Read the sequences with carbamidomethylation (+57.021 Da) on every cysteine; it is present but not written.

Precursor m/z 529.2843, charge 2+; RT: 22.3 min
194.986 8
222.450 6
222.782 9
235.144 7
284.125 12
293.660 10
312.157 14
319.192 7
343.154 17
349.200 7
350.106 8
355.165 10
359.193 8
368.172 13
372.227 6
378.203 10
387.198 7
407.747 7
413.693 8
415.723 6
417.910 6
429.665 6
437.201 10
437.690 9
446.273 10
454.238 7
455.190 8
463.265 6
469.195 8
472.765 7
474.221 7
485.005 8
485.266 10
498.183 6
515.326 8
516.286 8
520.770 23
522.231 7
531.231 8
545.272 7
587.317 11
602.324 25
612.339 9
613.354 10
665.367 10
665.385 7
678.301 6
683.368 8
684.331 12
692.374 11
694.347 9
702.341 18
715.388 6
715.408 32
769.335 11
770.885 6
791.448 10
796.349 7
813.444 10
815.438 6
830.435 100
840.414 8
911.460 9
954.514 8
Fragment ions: 359.193 y3 +PDK | 602.324 y5 +SR | 715.408 y6 +I | 830.435 y7 +D | 415.723 y7²⁺ | 911.460 b8 | 349.200 y6-H2O²⁺ | 463.265 y8-H2O²⁺ | 520.770 parent-NH3²⁺
Matches:
  NLDISRPDK, probability 0.99
Modifications: none; Molecular formula: C44H76N14O16; Bond coverage: 5 of 8; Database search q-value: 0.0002; Source protein: Dolichyl-diphosphooligosaccharide--protein glycosyltransferase subunit STT3A (STT3A, P46977); Location: 432-440; Precursor neutral mass: 1056.554 Da; Order taken from the database: N1-L2, S5-R6, P7-D8

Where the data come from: Source species: Homo sapiens. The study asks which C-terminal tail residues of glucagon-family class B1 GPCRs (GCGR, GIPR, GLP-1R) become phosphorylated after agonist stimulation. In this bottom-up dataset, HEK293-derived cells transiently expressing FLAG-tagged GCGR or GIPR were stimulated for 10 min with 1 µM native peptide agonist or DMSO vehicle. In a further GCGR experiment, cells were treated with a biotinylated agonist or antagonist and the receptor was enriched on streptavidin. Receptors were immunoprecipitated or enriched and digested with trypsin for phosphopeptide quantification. Recorded for this sample: strain: FreeStyle 293-F; material: cells; treatment: vehicle (DMSO); time: 10 min. The protein sample was treated with trypsin for digestion.